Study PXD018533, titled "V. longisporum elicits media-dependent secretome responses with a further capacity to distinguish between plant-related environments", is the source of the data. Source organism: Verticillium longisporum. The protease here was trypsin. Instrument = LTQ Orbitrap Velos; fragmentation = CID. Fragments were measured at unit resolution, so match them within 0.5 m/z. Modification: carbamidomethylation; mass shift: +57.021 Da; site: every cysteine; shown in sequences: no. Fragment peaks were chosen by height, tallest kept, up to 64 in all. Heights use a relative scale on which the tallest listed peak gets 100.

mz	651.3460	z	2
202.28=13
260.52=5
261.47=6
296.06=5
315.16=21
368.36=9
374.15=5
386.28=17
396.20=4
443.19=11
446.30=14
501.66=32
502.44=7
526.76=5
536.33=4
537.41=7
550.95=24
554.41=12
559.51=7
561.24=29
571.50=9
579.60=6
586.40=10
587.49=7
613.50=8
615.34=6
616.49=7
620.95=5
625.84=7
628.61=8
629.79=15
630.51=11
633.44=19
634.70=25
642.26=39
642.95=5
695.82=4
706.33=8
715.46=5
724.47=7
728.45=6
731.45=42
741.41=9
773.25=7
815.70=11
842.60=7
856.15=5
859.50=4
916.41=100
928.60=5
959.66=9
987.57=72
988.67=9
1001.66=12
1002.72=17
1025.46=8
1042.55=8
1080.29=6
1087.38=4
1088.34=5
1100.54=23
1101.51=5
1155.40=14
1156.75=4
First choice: SNIAGQGLDWLK (firm, 99%)
Modified residues: none | Calculated monoisotopic mass: 1300.6776 Da | Precursor mass error: -0.1 ppm | Explained intensity: 60% | Cleavages seen: 9 of 11 | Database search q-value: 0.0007 | Measured neutral mass: 1300.677 Da | Peptide ends: one end was not made by the enzyme | Order not shown by the fragments: S1-N2, G7-L8
Labelled peaks:
202.28 → b2
315.16 → b3
368.36 → b4-H2O
386.28 → b4
443.19 → b5
446.30 → y3
550.95 → y10²⁺
554.41 → b6-NH3
561.24 → y4
571.50 → b6
642.26 → prec-H2O²⁺
724.47 → b8-NH3
731.45 → y6
741.41 → b8
842.60 → y7-NH3
859.50 → y7
916.41 → y8
987.57 → y9
988.67 → y9 isotope
1025.46 → b10-NH3
1042.55 → b10
1100.54 → y10
1101.51 → y10 isotope
1155.40 → b11